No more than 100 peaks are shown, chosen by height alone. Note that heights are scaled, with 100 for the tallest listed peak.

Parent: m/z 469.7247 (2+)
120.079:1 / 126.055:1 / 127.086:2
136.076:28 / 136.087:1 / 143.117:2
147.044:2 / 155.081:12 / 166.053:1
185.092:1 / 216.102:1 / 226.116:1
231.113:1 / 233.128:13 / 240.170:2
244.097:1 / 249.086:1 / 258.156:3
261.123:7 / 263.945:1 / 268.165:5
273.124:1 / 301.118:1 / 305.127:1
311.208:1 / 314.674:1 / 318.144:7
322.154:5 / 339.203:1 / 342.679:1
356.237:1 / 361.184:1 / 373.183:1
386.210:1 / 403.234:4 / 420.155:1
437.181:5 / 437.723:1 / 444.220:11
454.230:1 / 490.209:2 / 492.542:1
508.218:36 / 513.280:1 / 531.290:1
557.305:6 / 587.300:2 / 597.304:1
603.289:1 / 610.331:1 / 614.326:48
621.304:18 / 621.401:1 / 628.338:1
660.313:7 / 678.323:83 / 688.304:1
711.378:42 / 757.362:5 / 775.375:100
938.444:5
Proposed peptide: YPGIADRM[Oxidation] - 99%
Modifications: oxidation on M8
Chemical formula: C40H63N11O13S
Monoisotopic mass: 937.4328 Da
Precursor error: +2.2 ppm
Cleavages seen: 7 of 7
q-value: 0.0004
Peak assignments: y1 = 166.053, y2 = 322.154, y3 = 437.181, y4 = 508.218, y5 = 621.304, y6 = 678.323, y7 = 775.375, b2 = 261.123, b3 = 318.144, y2-CH4SO = 258.156, y2-NH3 = 305.127, y3-CH4SO = 373.183, y3-NH3 = 420.155, y4-CH4SO = 444.220, y4-H2O = 490.209, y5-CH4SO = 557.305, y5-H2O = 603.289, y6-CH4SO = 614.326, y6-H2O = 660.313, y7-CH4SO = 711.378, y7-H2O = 757.362, a2 = 233.128, parent-CH4SO²⁺ = 437.723, parent = 938.444, internal-PG-CO = 127.086, internal-PG = 155.081, internal-PGI = 268.165, internal-PGIA = 339.203, internal-PGIAD = 454.230, internal-PGIADR = 610.331, imm(Y) = 136.076

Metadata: Taxon: Homo sapiens. Sample conditions: strain: C1R.B*35:01; material: B-lymphoblastoid cells; genotype: transfected with HLA-B*35:01; treatment: uninfected; extract: HLA class I peptides immunopurified with W6/32 antibody; fraction: pool 5. Protease digestion: not performed. The instrument was Q Exactive.